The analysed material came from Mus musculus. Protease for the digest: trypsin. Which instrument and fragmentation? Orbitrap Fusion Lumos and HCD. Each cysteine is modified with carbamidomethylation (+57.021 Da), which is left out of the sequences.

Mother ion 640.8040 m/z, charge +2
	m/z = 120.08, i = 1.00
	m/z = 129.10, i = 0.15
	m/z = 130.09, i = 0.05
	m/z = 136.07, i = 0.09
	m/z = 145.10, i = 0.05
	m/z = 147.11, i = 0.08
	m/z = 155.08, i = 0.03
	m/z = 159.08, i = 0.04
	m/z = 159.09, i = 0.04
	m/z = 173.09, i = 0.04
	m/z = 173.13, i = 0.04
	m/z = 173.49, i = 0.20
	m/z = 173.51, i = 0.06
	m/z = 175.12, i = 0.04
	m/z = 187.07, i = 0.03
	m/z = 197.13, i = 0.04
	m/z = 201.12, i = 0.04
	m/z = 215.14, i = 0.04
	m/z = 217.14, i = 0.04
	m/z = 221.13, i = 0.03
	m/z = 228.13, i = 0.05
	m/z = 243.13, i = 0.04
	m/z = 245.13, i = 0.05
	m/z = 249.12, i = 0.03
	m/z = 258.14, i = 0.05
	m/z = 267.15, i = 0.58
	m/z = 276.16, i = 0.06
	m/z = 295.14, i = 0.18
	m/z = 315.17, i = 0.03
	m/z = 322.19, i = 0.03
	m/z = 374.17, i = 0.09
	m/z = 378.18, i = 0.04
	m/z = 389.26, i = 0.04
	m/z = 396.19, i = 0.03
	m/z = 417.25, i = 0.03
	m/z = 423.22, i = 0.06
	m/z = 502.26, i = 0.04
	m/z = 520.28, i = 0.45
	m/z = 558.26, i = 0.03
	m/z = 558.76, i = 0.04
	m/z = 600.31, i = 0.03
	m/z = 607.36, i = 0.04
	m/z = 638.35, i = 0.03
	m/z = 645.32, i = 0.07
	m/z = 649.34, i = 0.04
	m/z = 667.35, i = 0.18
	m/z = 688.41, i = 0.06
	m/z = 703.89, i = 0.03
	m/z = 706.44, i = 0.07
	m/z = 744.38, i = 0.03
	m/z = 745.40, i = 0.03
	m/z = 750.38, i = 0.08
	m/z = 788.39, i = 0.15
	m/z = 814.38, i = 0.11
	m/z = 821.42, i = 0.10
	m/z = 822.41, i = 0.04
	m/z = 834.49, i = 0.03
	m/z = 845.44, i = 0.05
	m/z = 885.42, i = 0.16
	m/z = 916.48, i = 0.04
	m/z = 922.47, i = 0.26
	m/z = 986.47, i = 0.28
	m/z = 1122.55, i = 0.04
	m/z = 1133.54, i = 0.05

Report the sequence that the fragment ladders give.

At charge 2+, a precursor m/z of 640.8040 gives a neutral mass of 1279.593 Da.

y-ion series, C-terminus onward, starting at 19.018 (water plus a proton):
y1 147.11: +128.09 = K
y2 276.16: +129.05 = E
y3 423.22: +147.06 = F
y4 520.28: +97.06 = P
y5 667.35: +147.07 = F
y6 814.38: +147.03 = M(+15.99)
y7 885.42: +71.04 = A
y8 986.47: +101.05 = T
y9 1133.54: +147.07 = F
Subtract the last y ion from the whole peptide (MH+): 147.06 = F

Series: b; read from: N-terminus; start: a proton (1.007):
b2 295.14: +294.13 = tentatively F + F
b3 396.19: +101.05 = T

Result: FFTAM[+15.9949]FPFEK, 1279.595 Da (calculated).

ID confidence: 0.99
Peaks accounted for:
147.11 y1
276.16 y2
423.22 y3
520.28 y4
667.35 y5
814.38 y6
885.42 y7
986.47 y8
1133.54 y9
295.14 b2
396.19 b3
129.10 y1-H2O
130.09 y1-NH3
258.14 y2-H2O
502.26 y4-H2O
649.34 y5-H2O
821.42 y7-CH4SO
922.47 y8-CH4SO
558.26 y9-H2O^2
378.18 b3-H2O
267.15 a2
145.10 internal TA-CO
155.08 internal TA-H2O
173.09 internal TA
217.14 internal FP-CO
221.13 internal FT-CO
245.13 internal FP
249.12 internal FT
374.17 internal PFE
120.08 immonium F